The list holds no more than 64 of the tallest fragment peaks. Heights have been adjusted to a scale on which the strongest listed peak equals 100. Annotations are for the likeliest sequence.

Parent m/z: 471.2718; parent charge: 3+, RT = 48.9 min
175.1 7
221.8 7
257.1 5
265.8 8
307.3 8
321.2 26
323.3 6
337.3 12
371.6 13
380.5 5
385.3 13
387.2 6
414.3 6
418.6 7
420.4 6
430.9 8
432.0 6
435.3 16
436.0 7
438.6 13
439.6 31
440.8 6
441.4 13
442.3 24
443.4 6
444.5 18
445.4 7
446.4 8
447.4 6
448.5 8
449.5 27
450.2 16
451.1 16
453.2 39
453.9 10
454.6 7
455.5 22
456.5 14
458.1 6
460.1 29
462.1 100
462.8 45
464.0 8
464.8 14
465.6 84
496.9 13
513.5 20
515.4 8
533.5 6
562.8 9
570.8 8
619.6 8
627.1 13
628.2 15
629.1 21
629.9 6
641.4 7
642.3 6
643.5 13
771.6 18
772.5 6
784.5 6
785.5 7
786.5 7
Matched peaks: y1+ (175.1), y3+ (387.2), y4+ (515.4), y5+ (643.5), y6+ (771.6), y7++ (450.2), b1+ (442.3), b3+ (641.4), b3++ (321.2), b4++ (385.3), b5++ (449.5), b7++ (562.8), b8++ (619.6), a1+ (414.3), b2+ or b6++ (513.5), parent-H2O+++ (465.6), b1+ isotope (443.4), y6+ isotope (772.5)
Candidates:
1. (+304.21)-HAQQQQVIR - confident, 99%
Mods: a TMTpro tag on the N-terminus | Monoisotopic mass: 1410.8016 Da | Bond coverage: 8 of 8 | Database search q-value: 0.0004 | Precursor neutral mass: 1410.794 Da

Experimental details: Sample: Homo sapiens. Sample conditions: strain: HEK293A; material: cells; extract: streptavidin pulldown of biotinylated proteins; multiplexed conditions: Galphaq(Q209L)-TurboID, Galphaq(wild type)-TurboID, TurboID-CaaX control. The protein sample was treated with trypsin for digestion. Spectra were recorded on Orbitrap Fusion using CID fragmentation. Fragment masses are of low resolution, good to about 0.5 m/z.